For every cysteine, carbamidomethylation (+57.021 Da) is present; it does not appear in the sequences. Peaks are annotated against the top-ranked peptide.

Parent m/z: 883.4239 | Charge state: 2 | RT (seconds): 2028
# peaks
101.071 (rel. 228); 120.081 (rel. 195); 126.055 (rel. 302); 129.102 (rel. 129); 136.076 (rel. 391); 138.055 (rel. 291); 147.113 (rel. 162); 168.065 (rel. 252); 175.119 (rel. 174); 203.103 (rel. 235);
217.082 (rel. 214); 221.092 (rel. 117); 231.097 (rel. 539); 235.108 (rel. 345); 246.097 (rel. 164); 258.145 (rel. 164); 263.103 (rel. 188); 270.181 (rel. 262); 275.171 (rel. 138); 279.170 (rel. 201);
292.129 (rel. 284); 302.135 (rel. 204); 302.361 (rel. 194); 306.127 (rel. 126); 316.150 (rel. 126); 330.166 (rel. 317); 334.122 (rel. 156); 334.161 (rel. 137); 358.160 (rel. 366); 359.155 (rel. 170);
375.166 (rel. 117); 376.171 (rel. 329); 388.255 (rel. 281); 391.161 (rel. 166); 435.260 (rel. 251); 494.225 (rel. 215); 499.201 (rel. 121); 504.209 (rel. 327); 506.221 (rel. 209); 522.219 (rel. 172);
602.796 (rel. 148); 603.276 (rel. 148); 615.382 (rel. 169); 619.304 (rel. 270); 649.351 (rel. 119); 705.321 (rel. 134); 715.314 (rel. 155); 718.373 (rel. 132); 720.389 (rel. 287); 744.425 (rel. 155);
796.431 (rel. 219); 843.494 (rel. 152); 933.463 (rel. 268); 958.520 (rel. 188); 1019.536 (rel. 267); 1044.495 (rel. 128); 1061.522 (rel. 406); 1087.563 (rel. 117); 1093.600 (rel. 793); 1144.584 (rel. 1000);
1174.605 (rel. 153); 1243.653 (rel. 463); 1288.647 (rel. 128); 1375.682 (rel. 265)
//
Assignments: 175.119 [y1], 506.221 [y4], 619.304 [y5], 718.373 [y6], 933.463 [y8], 1061.522 [y9], 1174.605 [y10], 1288.647 [y11], 1375.682 [y12], 263.103 [b2], 391.161 [b3], 705.321 [b6], 1044.495 [y9-NH3], 235.108 [a2], 330.166 [internal LES], 101.071 [imm. Q], 120.081 [imm. F]
Potential peptides:
* DFQSNIQNTVLESDR | very strong
Modified residues: none; Calculated mass: 1764.8279 Da; Error: +3.1 ppm; Share of listed intensity explained: 24%; Measured neutral mass: 1764.833 Da; Residues the ladder does not order: D1-F2, N8-T9, E12-D14

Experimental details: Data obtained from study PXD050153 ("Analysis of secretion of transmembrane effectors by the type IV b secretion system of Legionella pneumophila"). The sample was prepared from Legionella pneumophila. The proteins underwent trypsin digestion. Mass spectrometer Q Exactive, fragmentation HCD.